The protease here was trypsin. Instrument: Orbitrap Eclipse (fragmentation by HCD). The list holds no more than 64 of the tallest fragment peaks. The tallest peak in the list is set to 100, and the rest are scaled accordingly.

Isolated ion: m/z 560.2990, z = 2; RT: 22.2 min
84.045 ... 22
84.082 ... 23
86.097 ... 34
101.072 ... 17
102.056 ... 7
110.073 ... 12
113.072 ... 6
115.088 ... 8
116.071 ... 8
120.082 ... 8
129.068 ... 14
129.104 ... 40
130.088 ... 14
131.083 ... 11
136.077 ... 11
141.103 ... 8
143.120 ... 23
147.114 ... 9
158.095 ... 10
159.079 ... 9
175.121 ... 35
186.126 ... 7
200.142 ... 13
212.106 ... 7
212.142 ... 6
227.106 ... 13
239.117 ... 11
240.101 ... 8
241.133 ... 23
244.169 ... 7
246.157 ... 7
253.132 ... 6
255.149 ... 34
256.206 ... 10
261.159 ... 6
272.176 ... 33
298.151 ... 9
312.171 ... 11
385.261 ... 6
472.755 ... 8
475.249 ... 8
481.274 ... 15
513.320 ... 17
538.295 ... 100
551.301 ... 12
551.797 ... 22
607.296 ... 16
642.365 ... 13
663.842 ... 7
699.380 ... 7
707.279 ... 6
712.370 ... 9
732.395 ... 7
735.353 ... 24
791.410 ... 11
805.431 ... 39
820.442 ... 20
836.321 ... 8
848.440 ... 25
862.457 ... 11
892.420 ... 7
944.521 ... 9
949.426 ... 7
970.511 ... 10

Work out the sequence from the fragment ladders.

A precursor at m/z 560.2990 with charge 2+ means a neutral mass of 1118.583 Da.

Start at 19.018 (water plus a proton) and follow the y series from the C-terminus:
y1 175.121: +156.103 = R
y2 272.176: +97.055 = P
y3 385.261: +113.085 = L/I
y4 513.320: +128.059 = Q
y5 642.365: +129.045 = E
y6 805.431: +163.066 = Y
Taking the last y ion from MH+ leaves 314.16 = a gap that fits K + W (order open)

The b series goes from the N-terminus, and its starting value is a proton (1.007):
b1 159.079: +158.072 = T with the terminal +57.02
b(n) 607.296: +448.217 = an unresolved gap
b(n) 735.353: +128.057 = Q
b(n) 848.440: +113.087 = L/I
Step from the last b ion to MH+ less water: 253.14 = a gap that fits P + R (order open)

From b 159.079, y 805.431 and the neutral mass: 156.09 = R

It matches [Carbamidomethyl]-TRYEQLPR, which is 1118.583 Da by calculation. The mass differences alone cannot distinguish L from I.

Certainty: 85%
Identified fragments: imm E-18 = 84.045, imm L/I = 86.097, imm Q = 101.072, imm E = 102.056, a1 = 131.083, imm Y = 136.077, y1-17 = 158.095, b1 = 159.079, y1 = 175.121, y2-17 = 255.149, y2 = 272.176, b2-17 = 298.151, y3 = 385.261, y7-17^2 = 472.755, y7^2 = 481.274, y4 = 513.320, p-18^2 = 551.301, p-17^2 = 551.797, b4 = 607.296, y5 = 642.365, b5 = 735.353, y6 = 805.431, a6 = 820.442, b6 = 848.440